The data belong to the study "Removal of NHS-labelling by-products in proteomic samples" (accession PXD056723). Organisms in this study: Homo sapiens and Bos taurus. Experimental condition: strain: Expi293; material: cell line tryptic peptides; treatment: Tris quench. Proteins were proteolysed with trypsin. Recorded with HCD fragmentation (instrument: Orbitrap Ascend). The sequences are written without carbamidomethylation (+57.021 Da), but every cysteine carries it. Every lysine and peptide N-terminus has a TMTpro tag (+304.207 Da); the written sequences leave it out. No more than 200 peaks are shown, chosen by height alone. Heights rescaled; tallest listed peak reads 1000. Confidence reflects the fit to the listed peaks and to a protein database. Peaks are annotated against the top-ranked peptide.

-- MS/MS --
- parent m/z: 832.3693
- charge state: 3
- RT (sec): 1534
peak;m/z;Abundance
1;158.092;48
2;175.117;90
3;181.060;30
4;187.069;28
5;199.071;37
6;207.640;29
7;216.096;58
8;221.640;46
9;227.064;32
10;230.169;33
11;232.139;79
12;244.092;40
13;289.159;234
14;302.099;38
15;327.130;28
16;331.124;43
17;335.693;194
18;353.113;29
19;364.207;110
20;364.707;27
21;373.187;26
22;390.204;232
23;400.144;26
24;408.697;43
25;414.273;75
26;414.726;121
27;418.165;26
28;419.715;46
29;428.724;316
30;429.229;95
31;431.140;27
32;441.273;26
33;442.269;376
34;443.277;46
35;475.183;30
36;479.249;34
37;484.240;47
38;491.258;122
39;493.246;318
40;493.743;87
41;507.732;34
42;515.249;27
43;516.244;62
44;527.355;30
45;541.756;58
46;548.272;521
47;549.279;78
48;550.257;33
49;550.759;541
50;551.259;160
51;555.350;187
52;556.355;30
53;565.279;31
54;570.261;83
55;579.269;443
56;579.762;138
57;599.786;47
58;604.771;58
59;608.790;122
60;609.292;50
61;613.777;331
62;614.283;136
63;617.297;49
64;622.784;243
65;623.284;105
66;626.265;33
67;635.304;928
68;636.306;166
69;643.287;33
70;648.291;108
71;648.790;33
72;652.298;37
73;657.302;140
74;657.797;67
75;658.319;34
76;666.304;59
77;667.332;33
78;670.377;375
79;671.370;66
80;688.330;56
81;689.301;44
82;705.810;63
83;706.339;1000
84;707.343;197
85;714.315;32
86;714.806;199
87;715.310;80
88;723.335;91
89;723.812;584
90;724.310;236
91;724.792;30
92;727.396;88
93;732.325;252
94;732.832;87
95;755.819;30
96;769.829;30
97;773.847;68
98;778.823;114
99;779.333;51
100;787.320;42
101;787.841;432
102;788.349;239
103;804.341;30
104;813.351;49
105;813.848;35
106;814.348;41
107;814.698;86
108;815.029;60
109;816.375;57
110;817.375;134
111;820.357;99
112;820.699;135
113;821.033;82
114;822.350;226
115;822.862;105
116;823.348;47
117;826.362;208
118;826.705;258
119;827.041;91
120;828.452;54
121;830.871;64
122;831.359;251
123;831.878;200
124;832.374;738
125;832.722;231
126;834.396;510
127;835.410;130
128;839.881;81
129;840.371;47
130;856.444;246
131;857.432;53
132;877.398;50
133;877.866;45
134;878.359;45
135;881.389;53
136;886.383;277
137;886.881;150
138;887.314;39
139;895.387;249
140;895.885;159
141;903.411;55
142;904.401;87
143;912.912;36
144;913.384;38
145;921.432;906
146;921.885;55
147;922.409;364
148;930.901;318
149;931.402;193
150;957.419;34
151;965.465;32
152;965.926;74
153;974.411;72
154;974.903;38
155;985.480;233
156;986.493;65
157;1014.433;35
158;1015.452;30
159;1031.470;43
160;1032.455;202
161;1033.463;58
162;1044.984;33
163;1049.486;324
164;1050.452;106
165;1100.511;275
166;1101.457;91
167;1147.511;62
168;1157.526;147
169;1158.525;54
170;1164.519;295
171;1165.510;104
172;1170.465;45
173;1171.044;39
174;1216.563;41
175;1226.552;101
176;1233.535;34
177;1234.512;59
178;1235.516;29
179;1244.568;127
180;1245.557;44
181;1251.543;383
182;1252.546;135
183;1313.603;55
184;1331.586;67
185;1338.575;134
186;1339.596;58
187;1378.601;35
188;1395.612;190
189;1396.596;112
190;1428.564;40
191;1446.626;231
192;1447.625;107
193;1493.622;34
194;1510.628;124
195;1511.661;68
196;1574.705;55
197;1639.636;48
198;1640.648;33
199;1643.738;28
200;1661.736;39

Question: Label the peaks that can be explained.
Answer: 158.092 y1-17 | 175.117 y1 | 187.069 internal-GE | 216.096 internal-QS | 221.640 b1^2 | 232.139 y2 | 244.092 internal-DQ | 289.159 y3 | 331.124 internal-SDQ | 335.693 b3^2 | 364.207 b4^2 | 364.707 b4^2 13C | 373.187 y4-17 | 390.204 y4 | 408.697 y9-18^2 | 414.273 a1 | 419.715 b5-18^2 | 428.724 b5^2 | 429.229 b5^2 13C | 431.140 internal-DGEE | 442.269 b1 | 443.277 b1 13C | 484.240 b6-18^2 | 491.258 y5 | 493.246 b6^2 | 493.743 b6^2 13C | 516.244 y11-18^2 | 527.355 a2 | 541.756 b7-18^2 | 548.272 y6 | 549.279 y6 13C | 550.759 b7^2 | 551.259 b7^2 13C | 555.350 b2 | 556.355 b2 13C | 570.261 b8-18^2 | 579.269 b8^2 | 613.777 b9-18^2 | 614.283 b9-18^2 13C | 617.297 y7-18 | 622.784 b9^2 | 623.284 b9^2 13C | 626.265 y13^2 | 635.304 y7 | 636.306 y7 13C | 657.302 b10-18^2 | 666.304 b10^2 | 670.377 b3 | 688.330 y8-18 | 689.301 y15-18^2 | 706.339 y8 | 707.343 y8 13C | 714.806 b11-18^2 | 715.310 b11-18^2 13C | 723.812 b11^2 | 724.310 b11^2 13C | 727.396 b4 | 755.819 y16^2 | 778.823 b12-18^2 | 787.841 b12^2 | 788.349 b12^2 13C | 816.375 y9-18 | 817.375 y9-17 | 822.350 b13-18^2 | 826.362 p-18^3 | 828.452 a5 | 832.374 p^3 | 834.396 y9 | 856.444 b5 | 886.383 b14-18^2 | 886.881 b14-18^2 13C | 895.387 b14^2 | 895.885 b14^2 13C | 903.411 y10-18 | 904.401 y10-17 | 913.384 y19^2 | 921.432 y10 | 921.885 b15-18^2 | 930.901 b15^2 | 931.402 b15^2 13C | 974.411 b16^2 | 985.480 b6 | 1031.470 y11-18 | 1032.455 y11-17 | 1033.463 y11-17 13C | 1049.486 y11 | 1100.511 b7 | 1157.526 b8 | 1158.525 b8 13C | 1164.519 y12 | 1216.563 a9 | 1226.552 b9-18 | 1233.535 y13-18 | 1234.512 y13-17 | 1235.516 y13-17 13C | 1244.568 b9 | 1251.543 y13 | 1252.546 y13 13C | 1313.603 b10-18 | 1331.586 b10 | 1338.575 y14 | 1395.612 y15 | 1446.626 b11 | 1447.625 b11 13C | 1493.622 y16-17 | 1510.628 y16 | 1661.736 b13

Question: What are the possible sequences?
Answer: HLDGEEDGSSDQSQASGTTGGR
Est. probability: 99%
Also possible: nothing close

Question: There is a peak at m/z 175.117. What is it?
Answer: The peak at m/z 175.117 comes from y1, that is, the last residue (R), charge 1+.

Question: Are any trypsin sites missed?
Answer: None were missed.

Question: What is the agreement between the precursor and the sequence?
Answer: Calculation gives m/z 832.3782, hence an error of -10.7 ppm.

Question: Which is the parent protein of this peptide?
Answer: Melanoma-associated antigen D2 (MAGED2, Q9UNF1, Homo sapiens), residues 182 to 203.